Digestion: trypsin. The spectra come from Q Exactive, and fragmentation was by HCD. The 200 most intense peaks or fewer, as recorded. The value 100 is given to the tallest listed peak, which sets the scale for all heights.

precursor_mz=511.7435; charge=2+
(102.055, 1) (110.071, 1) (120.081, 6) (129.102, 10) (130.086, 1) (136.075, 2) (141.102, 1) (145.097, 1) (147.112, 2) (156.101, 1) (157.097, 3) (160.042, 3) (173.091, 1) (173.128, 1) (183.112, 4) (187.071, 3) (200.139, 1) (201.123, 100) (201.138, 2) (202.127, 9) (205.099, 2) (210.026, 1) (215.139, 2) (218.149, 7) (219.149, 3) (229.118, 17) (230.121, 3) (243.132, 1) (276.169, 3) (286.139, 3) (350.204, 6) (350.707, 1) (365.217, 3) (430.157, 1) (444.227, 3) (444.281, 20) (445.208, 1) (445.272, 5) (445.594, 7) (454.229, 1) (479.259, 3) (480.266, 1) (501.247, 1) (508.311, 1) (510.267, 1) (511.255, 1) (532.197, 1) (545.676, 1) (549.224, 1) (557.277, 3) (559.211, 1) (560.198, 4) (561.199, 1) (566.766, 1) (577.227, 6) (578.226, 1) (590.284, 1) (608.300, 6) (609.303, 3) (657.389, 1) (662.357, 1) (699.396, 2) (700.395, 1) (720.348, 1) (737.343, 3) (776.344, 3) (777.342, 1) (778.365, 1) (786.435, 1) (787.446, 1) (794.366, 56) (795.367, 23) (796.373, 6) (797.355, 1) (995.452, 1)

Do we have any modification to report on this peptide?
Nope.

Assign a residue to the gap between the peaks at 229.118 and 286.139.
Between the peaks lies a gap of 57.021, matching glycine (G), for which the residue mass is 57.021.

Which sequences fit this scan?
DLGEENFKA - very strong

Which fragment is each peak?
a2 201.12
y7 794.37
y7 isotope 795.37
b2 229.12
a2 isotope 202.13
y2 218.15
y5 608.30
y7 2nd isotope 796.37
immonium F 120.08
y6 737.34
y3 365.22
y4 479.26
int. FK 276.17
b3 286.14
y5 isotope 609.30
b2 isotope 230.12
int. GE 187.07
y2-H2O 200.14
y8 2+ 454.23
immonium E 102.06
y4 isotope 480.27
int. GEEN 430.16

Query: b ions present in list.
b2 and b3.

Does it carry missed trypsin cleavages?
Cleavage was missed after K8, for a total of 1.

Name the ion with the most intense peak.
That peak, m/z 201.123, is a2: the first 2 residues (DL), charge 1+, minus CO.